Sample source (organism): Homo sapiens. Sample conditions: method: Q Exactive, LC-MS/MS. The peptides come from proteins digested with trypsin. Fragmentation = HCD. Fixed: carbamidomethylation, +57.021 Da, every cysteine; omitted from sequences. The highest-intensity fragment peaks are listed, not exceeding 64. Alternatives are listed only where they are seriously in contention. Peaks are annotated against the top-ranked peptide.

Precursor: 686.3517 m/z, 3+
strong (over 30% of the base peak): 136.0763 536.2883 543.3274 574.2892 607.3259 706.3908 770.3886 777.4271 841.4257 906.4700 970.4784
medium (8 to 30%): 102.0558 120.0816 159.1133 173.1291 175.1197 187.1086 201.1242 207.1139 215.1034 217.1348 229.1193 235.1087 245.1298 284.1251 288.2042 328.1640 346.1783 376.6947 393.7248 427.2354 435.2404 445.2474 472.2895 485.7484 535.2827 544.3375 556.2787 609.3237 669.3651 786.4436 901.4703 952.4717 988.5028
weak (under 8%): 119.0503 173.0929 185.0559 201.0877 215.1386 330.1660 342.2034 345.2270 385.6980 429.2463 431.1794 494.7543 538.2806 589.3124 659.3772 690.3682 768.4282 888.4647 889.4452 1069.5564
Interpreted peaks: y1 +R = 175.1197, y2 +L = 288.2042, y3 +M[+15.9949] = 435.2404, y4 +T = 536.2883, y5 +A = 607.3259, y6 +Y = 770.3886, y6++ = 385.6980, y7 +A = 841.4257, y8 +E = 970.4784, b2 +PF = 245.1298, b3 +T = 346.1783, b4 +V = 445.2474, b5 +E = 574.2892, b7 +IV = 786.4436, b8 +D = 901.4703, b9 +S = 988.5028, y4-CH4SO = 472.2895, y5-CH4SO = 543.3274, y5-H2O = 589.3124, y6-CH4SO = 706.3908, y6-H2O++ = 376.6947, y7-CH4SO = 777.4271, y8-CH4SO = 906.4700, b3-H2O = 328.1640, b4-H2O = 427.2354, b5-H2O = 556.2787, b6-H2O = 669.3651, b7-H2O = 768.4282, b10-H2O = 1069.5564, a2 = 217.1348, SV-CO internal = 159.1133, AT internal = 173.0929, TV-CO internal = 173.1291, SV internal = 187.1086, EA internal = 201.0877, TV internal = 201.1242, AY-CO internal = 207.1139, VD internal = 215.1034, VE internal = 229.1193, AY internal = 235.1087, TVE internal = 330.1660, VEI internal = 342.2034, DSVE internal = 431.1794, imm E = 102.0558, imm F = 120.0816, imm Y = 136.0763
Possible identities:
- PFTVEIVDSVEAYATM[+15.9949]LR: 0.99
Modified residues: oxidation on M16 | Monoisotopic mass: 2056.0187 Da | Error: +7.1 ppm | Intensity explained: 87% | Neutral mass: 2056.033 Da | Residues whose order the peaks leave open: P1-F2, I6-V7